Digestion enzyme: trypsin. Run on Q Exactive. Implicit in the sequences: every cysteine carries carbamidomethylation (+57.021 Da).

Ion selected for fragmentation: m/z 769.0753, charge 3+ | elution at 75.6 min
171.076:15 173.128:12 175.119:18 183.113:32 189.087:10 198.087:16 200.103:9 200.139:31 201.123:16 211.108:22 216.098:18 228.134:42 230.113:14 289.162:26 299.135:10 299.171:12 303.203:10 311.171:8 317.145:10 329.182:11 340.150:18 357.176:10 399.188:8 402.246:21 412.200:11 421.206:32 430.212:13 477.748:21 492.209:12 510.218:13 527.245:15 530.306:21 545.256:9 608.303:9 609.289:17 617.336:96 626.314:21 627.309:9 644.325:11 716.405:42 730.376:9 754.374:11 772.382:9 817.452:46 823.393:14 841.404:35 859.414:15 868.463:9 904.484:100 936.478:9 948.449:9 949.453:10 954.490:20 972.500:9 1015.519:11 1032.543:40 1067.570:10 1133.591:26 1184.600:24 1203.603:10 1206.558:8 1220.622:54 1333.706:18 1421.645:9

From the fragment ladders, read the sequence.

The precursor at m/z 769.0753 with charge 3+ has a neutral mass of 2304.204 Da.

The y-ion series, read from the C-terminus, with a start of 19.018 (water plus a proton):
y1 175.119: +156.101 = R
y2 289.162: +114.043 = N
y3 402.246: +113.084 = L/I
y4 530.306: +128.060 = Q
y5 617.336: +87.030 = S
y6 716.405: +99.069 = V
y7 817.452: +101.047 = T
y8 904.484: +87.032 = S
y9 1032.543: +128.059 = Q
y10 1133.591: +101.048 = T
y11 1220.622: +87.031 = S
y12 1333.706: +113.084 = L/I
How far from the last y ion to MH+? 971.51 = an unassigned stretch

b ladder as read from the N-terminus, with a proton (1.007) as the base:
b2 228.134: +227.127 = maybe A + R, or L/I + N, or Q + V; order not shown
b3 357.176: +129.042 = E
b5 545.256: +188.080 = maybe G + M, or S + T; order not shown
b6 644.325: +99.069 = V
b7 772.382: +128.057 = Q
b8 859.414: +87.032 = S
b9 972.500: +113.086 = L/I

From these steps alone: {227.127}E{188.080}VQSLLSTQSTVSQLNR. Each L may be isoleucine.

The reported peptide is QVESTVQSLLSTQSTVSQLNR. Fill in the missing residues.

- QV: calculated 227.127, observed 227.127
- ST: calculated 188.080, observed 188.080
Its calculated mass is 2304.192 Da, and the precursor gives 2304.204.

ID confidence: 99%
Fragment ions:
- y1, 175.119
- y2, 289.162
- y3, 402.246
- y4, 530.306
- y5, 617.336
- y6, 716.405
- y7, 817.452
- y8, 904.484
- y9, 1032.543
- y10, 1133.591
- y11, 1220.622
- y12, 1333.706
- b2, 228.134
- b3, 357.176
- b5, 545.256
- b6, 644.325
- b7, 772.382
- b8, 859.414
- b9, 972.500
- y9-NH3, 1015.519
- y11-NH3, 1203.603
- b2-NH3, 211.108
- b3-NH3, 340.150
- b5-H2O, 527.245
- b6-H2O, 626.314
- b7-H2O, 754.374
- b8-H2O, 841.404
- b9-H2O, 954.490
- b10-H2O, 1067.570
- a2, 200.139
- a3, 329.182
- int(ST-H2O), 171.076
- int(TV-CO), 173.128
- int(TV-H2O), 183.113
- int(ST), 189.087
- int(QS-H2O), 198.087
- int(TV), 201.123
- int(QS), 216.098
- int(TQ), 230.113
- int(STQ-H2O), 299.135
- int(STQ), 317.145